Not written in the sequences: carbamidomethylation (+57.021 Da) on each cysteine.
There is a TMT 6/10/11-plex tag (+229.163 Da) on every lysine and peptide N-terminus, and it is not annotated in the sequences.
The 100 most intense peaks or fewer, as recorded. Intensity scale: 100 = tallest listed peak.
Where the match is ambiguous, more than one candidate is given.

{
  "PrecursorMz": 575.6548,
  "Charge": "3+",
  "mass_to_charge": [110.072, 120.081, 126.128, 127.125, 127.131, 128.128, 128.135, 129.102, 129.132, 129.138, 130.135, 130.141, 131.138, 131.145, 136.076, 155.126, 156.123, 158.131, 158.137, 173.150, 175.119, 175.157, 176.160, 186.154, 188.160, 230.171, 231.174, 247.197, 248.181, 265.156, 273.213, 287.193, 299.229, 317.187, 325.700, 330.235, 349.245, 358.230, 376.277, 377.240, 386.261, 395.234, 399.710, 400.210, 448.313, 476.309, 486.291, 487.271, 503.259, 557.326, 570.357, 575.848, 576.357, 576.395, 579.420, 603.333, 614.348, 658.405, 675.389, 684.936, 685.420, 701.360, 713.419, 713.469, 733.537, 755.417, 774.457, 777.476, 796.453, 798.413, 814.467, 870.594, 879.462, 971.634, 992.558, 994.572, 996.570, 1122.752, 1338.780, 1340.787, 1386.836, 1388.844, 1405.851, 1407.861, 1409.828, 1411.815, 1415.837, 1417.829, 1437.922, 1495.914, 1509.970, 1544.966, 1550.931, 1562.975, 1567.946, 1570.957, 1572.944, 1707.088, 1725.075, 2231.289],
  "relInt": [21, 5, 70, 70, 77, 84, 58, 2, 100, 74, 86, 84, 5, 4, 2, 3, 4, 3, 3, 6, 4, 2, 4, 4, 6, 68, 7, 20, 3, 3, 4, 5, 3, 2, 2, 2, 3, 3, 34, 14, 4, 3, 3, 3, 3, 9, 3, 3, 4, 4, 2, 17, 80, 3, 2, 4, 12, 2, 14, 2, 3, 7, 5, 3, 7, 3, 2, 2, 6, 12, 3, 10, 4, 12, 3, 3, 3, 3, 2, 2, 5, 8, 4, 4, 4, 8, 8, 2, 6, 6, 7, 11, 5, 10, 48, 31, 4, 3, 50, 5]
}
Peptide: AQGAGVTLPPTPSGSR
Probability correct: 90%
Alternative assignments: n/a
Chemical formula: C71[13C]4H126N21[15N]O24; Calculated mass: 1723.9420 Da; Explained intensity: 59%; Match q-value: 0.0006; Protein: Pyridoxal-dependent decarboxylase domain-containing protein 1 (PDXDC1, Q6P996); Residues the ladder does not order: A1-G3, P10-T11, P12-S15
Marked peaks:
reporter	126.128
reporter	127.125
reporter	127.131
reporter	128.128
reporter	128.135
reporter	129.132
reporter	129.138
reporter	130.135
reporter	130.141
reporter	131.138
reporter	131.145
y1	175.119
intact tag	230.171
intact tag iso1	231.174
a1	273.213
y8 2+	399.710
y8 2+ iso1	400.210
b3	486.291
y5	503.259
b4	557.326
b5	614.348
a6	685.420
y7	701.360
b6	713.419
b7-H2O	796.453
y8	798.413
b7	814.467

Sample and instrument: Sample origin: Homo sapiens. Experimental condition: strain: iPSC line with NKX2-1 GFP and SFTPC tdTomato reporters; material: iPSC-derived alveolar epithelial type 2 cells; genotype: doxycycline-inducible KRAS G12D in AAVS1; extract: whole proteome; tmt mix: doxycycline vs vehicle. Proteins were cut into peptides with trypsin. MS/MS acquired on Q Exactive HF-X. Charge deconvolution was applied to those fragments whose charge was readable.